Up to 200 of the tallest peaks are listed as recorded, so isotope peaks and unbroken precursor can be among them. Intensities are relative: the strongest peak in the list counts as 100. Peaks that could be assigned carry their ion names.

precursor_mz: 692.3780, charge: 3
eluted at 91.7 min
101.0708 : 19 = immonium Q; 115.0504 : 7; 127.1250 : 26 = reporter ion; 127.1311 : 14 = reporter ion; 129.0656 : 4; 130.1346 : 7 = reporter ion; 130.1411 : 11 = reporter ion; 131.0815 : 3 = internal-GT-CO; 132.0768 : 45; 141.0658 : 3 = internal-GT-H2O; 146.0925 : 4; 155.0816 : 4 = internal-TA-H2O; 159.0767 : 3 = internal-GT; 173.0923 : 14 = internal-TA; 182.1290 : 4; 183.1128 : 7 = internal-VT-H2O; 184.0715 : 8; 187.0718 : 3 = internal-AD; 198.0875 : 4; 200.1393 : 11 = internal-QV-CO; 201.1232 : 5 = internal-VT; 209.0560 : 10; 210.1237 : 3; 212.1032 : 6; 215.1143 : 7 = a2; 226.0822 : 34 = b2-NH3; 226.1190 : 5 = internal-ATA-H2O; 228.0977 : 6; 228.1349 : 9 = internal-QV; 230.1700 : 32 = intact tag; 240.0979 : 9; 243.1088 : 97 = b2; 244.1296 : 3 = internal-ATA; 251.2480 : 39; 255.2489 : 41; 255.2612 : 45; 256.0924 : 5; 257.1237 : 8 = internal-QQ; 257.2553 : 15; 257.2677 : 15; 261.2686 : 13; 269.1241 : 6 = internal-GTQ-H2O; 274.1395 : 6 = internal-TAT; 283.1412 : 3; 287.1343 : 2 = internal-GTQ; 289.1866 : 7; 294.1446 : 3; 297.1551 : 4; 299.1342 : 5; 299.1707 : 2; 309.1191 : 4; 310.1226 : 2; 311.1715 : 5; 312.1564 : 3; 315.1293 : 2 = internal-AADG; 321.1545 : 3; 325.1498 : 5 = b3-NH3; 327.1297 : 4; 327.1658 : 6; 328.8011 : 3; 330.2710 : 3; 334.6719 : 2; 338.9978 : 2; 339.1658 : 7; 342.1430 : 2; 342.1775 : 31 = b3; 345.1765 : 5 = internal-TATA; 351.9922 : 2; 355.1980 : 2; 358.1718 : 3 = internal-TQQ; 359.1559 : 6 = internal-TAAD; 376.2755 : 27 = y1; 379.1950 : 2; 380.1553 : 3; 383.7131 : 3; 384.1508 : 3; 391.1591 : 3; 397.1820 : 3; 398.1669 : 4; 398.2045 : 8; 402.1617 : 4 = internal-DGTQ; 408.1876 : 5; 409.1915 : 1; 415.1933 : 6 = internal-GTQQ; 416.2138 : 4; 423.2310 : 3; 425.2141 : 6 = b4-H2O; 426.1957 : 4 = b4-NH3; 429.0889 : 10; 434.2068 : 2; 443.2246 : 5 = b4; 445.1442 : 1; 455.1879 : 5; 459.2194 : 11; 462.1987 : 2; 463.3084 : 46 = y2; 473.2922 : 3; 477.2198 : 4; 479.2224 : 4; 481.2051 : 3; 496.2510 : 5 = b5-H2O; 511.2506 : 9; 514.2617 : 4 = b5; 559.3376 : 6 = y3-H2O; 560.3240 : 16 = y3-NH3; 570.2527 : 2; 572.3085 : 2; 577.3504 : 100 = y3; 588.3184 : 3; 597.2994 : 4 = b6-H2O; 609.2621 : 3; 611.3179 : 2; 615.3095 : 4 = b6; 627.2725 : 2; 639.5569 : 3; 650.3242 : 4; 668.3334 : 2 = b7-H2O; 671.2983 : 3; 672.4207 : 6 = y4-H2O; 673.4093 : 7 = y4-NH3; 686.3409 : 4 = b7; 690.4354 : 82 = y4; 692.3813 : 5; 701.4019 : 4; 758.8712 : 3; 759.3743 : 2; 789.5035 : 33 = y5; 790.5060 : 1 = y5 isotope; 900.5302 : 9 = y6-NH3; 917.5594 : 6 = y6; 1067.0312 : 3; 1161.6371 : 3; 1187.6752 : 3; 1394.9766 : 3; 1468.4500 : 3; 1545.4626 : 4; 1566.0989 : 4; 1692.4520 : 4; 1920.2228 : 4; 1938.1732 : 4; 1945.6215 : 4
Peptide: NQVTATAADGTQQVINSK(tmt)
Confidence in the match: strong
Modifications: a TMT 6/10/11-plex tag on K18
Chemical formula: C83[13C]4H148N25[15N]O32
Calculated mass: 2074.0858 Da
Intensity explained: 60%
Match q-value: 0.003
Precursor neutral mass: 2074.112 Da
Stretches of unproven order: N1-Q2, A8-Q12

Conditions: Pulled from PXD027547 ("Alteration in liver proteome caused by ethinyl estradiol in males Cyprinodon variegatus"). The sample originates from Cyprinodon variegatus. Conditions of this sample: run type: fraction series; material: liver; sex: male; TMT mix: 5 ethinyl estradiol 100 ng/L pools and 5 solvent control (DMSO) pools; time: 7 days exposure. Digestion of the proteins employed trypsin. The peptides were measured on LTQ Orbitrap Elite.